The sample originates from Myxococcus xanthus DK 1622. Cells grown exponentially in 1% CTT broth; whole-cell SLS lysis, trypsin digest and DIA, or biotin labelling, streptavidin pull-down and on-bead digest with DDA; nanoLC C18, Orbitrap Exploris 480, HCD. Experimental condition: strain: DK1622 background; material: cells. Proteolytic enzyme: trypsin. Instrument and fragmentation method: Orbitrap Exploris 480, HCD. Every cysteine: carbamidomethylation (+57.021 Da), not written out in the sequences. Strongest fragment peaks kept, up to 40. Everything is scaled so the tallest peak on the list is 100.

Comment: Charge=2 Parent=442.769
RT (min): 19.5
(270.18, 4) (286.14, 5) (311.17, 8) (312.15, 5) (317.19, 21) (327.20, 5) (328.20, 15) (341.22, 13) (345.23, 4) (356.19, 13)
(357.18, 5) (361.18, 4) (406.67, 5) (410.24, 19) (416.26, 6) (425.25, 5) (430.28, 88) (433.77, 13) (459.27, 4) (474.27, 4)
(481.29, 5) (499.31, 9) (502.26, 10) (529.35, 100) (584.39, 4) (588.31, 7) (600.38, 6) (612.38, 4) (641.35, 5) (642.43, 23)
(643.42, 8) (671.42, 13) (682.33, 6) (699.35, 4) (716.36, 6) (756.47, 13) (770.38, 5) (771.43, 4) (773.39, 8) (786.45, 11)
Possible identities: {"GANLVLAAR": "high, 99%"}
Modifications: none | Molecular formula: C38H69N13O11 | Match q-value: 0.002 | Precursor neutral mass: 883.523 Da | Order not fixed by the main ion series: G1-A2, A7-R9
Annotation:
317.19  y_3 +AAR
430.28  y_4 +L
529.35  y_5 +V
642.43  y_6 +L
756.47  y_7 +N
356.19  b_4
328.20  a_4
433.77  precursor-H2O^2
327.20  int(NLV)
Likely interfering peptide: VDAALAGIR, charge 2, m/z 443.26; its peaks: b_3 286.14, y_3 345.23, b_4 357.18, y_4 416.26, y_6 600.38, y_7 671.42, y_8 786.45